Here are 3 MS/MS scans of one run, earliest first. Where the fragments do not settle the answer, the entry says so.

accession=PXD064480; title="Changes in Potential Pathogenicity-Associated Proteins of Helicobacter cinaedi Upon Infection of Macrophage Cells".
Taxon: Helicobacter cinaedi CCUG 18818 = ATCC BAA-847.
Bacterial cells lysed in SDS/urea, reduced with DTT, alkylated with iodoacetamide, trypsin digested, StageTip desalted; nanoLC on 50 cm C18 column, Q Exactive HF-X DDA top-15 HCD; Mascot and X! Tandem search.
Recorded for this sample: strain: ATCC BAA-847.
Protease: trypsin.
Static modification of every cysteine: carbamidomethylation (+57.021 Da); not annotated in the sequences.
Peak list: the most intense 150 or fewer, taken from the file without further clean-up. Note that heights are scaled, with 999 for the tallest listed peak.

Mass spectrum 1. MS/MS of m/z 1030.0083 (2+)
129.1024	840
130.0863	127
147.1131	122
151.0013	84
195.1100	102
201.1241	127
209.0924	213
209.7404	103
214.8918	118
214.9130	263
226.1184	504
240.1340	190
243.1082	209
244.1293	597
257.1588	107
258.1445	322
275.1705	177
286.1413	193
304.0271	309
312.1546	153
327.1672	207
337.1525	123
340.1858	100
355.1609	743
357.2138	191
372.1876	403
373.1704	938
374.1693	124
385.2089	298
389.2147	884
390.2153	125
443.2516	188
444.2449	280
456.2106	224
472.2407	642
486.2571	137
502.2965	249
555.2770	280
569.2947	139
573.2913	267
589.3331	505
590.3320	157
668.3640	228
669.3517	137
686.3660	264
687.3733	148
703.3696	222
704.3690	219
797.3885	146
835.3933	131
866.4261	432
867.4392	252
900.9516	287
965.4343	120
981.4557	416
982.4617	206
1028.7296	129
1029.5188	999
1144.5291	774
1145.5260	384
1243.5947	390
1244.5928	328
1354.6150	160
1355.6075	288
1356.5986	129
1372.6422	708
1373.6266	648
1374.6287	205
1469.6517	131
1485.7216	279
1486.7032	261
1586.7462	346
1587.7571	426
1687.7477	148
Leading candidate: DKEVTIEVYDYNSINQK picked at isotope +1 (99%)
Theoretical neutral mass: 2056.9953 Da
Source protein: Uncharacterized protein (HCBAA847_1551, A0AAI8MNJ4)
Order taken from the database: D1-K2
Matched peaks:
mz,ion
147.1131,y1
275.1705,y2
389.2147,y3
502.2965,y4
589.3331,y5
703.3696,y6
866.4261,y7
981.4557,y8
1144.5291,y9
1243.5947,y10
1372.6422,y11
1485.7216,y12
1586.7462,y13
244.1293,b2
373.1704,b3
472.2407,b4
573.2913,b5
686.3660,b6
1469.6517,b12
835.3933,b14^2
129.1024,y1-H2O
130.0863,y1-NH3
257.1588,y2-H2O
258.1445,y2-NH3
372.1876,y3-NH3
1354.6150,y11-H2O
1355.6075,y11-NH3
226.1184,b2-H2O
355.1609,b3-H2O
555.2770,b5-H2O
668.3640,b6-H2O
669.3517,b6-NH3
797.3885,b7-H2O
444.2449,a4
201.1241,internal-VT
243.1082,internal-NQ
357.2138,internal-KEV
443.2516,internal-EVTI
390.2153,y3 iso1
590.3320,y5 iso1
687.3733,b6 iso1
704.3690,y6 iso1
982.4617,y8 iso1
1145.5260,y9 iso1
1244.5928,y10 iso1
1587.7571,y13 iso1

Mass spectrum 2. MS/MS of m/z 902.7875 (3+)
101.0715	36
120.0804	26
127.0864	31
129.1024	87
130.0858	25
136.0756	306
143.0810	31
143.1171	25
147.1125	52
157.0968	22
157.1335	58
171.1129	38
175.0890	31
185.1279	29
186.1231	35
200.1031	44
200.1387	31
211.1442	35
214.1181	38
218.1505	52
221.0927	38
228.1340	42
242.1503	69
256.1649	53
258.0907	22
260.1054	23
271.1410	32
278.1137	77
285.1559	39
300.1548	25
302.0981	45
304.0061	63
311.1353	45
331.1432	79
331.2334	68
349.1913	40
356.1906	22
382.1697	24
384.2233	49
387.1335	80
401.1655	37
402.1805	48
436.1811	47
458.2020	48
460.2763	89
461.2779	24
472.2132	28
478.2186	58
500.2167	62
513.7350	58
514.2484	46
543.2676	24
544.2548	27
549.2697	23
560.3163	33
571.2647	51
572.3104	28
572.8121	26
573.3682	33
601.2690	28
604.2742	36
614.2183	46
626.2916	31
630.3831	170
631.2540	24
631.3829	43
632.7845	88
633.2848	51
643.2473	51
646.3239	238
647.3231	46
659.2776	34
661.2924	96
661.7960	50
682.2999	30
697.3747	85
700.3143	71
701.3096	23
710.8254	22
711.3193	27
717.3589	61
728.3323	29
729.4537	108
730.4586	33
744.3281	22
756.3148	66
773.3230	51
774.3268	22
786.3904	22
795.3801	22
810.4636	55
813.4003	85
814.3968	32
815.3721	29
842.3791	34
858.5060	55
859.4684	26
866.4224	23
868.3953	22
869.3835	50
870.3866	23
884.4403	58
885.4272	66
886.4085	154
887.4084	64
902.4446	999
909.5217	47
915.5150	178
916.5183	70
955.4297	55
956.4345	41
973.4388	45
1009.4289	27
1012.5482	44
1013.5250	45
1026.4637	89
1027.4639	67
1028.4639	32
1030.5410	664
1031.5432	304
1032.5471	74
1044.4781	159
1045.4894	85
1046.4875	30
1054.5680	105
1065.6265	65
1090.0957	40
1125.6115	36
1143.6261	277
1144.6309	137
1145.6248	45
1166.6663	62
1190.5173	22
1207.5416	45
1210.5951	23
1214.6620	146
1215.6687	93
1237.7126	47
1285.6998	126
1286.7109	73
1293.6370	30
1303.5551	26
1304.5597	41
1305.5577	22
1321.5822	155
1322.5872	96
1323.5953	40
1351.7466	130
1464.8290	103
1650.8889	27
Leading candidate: AALQCDNISAYGGVAAIN(+0.98)GEVGLELAK picked at isotope +1 (90%)
Theoretical neutral mass: 2704.3378 Da
Source protein: Bifunctional purine biosynthesis protein PurH (purH, A0AAI8QHP0)
Order taken from the database: G19-E20, G22-L23
Matched peaks:
mz,ion
147.1125,y1
218.1505,y2
331.2334,y3
460.2763,y4
630.3831,y6
729.4537,y7
915.5150,y9
1030.5410,y10
1143.6261,y11
572.3104,y11^2
1214.6620,y12
1285.6998,y13
143.0810,b2
256.1649,b3
384.2233,b4
544.2548,b5
659.2776,b6
773.3230,b7
886.4085,b8
973.4388,b9
1044.4781,b10
1207.5416,b11
1321.5822,b13
129.1024,y1-H2O
130.0858,y1-NH3
200.1387,y2-H2O
1125.6115,y11-H2O
868.3953,b8-H2O
869.3835,b8-NH3
955.4297,b9-H2O
1026.4637,b10-H2O
1190.5173,b11-NH3
1304.5597,b13-NH3
143.1171,internal-VA-CO
157.0968,internal-GV
157.1335,internal-AL-CO
171.1129,internal-VA
185.1279,internal-AL
214.1181,internal-GGV
221.0927,internal-YG
228.1340,internal-NI
242.1503,internal-LQ
278.1137,internal-YGG
285.1559,internal-GGVA
300.1548,internal-AIN(+0.98)
302.0981,internal-N(+0.98)GE
401.1655,internal-N(+0.98)GEV
402.1805,internal-LQC
101.0715,imm. Q
136.0756,imm. Y
461.2779,y4 iso1
572.8121,y11^2 iso1
631.3829,y6 iso1
730.4586,y7 iso1
774.3268,b7 iso1
870.3866,b8-NH3 iso1
887.4084,b8 iso1
916.5183,y9 iso1
956.4345,b9-H2O iso1
1027.4639,b10-H2O iso1
1028.4639,b10-H2O iso2
1031.5432,y10 iso1
1032.5471,y10 iso2
1045.4894,b10 iso1
1046.4875,b10 iso2
1144.6309,y11 iso1
1145.6248,y11 iso2
1215.6687,y12 iso1
1286.7109,y13 iso1
1305.5577,b13-NH3 iso1
1322.5872,b13 iso1
1323.5953,b13 iso2

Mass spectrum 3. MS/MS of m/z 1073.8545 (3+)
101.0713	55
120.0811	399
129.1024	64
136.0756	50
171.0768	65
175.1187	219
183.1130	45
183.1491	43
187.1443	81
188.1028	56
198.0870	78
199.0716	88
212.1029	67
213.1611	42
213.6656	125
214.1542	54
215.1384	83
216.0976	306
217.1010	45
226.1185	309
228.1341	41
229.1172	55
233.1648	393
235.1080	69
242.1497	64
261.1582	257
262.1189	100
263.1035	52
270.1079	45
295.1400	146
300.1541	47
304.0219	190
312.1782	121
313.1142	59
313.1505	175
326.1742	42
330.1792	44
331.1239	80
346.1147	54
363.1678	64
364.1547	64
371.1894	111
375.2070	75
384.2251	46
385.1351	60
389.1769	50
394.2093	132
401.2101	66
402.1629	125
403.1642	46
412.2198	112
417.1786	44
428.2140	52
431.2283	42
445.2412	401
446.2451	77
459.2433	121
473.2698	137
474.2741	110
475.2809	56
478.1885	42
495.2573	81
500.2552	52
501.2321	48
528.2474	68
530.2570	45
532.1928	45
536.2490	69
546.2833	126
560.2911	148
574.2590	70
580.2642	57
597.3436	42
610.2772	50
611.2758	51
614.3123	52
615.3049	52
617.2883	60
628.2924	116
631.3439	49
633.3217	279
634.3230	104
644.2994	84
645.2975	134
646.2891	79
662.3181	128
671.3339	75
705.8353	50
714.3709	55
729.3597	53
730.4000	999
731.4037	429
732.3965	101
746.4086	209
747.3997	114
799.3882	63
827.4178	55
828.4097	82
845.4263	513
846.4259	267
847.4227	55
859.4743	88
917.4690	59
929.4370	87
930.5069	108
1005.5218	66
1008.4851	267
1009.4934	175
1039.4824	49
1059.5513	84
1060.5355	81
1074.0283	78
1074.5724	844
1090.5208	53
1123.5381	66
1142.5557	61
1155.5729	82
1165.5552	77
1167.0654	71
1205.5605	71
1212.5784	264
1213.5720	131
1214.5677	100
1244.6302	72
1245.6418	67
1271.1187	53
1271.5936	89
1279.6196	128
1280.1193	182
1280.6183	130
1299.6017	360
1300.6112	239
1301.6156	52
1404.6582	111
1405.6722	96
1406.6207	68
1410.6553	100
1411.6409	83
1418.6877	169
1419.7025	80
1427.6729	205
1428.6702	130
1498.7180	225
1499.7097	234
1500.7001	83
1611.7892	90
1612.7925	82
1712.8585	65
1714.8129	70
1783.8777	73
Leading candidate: QLEFLGVELDEEANNICGQEAIISTPNSK picked at isotope +1 (50%) or QLEFLGVELDEEANN(+0.98)ICGQEAIISTPNSK (20%) or QLEFLGVELDEEAN(+0.98)NICGQEAIISTPNSK (15%)
A deamidated peptide is hard to tell from a heavier isotope of the unmodified one.
Source protein: Acetate kinase (ackA, A0AAI8MPH9)
Matched peaks, taking the likeliest candidate:
mz,ion
445.2412,y4
546.2833,y5
633.3217,y6
746.4086,y7
859.4743,y8
930.5069,y9
1059.5513,y10
1244.6302,y12
1404.6582,y13
242.1497,b2
371.1894,b3
631.3439,b5
129.1024,y1-H2O
330.1792,y3-H2O
428.2140,y4-NH3
615.3049,y6-H2O
729.3597,y7-NH3
1499.7097,y14-H2O
500.2552,b4-H2O
501.2321,b4-NH3
614.3123,b5-NH3
671.3339,b6-NH3
101.0713,a1
214.1542,a2
120.0811,imm. F
446.2451,y4 iso1
634.3230,y6 iso1
1245.6418,y12 iso1
1405.6722,y13 iso1
1500.7001,y14-H2O iso1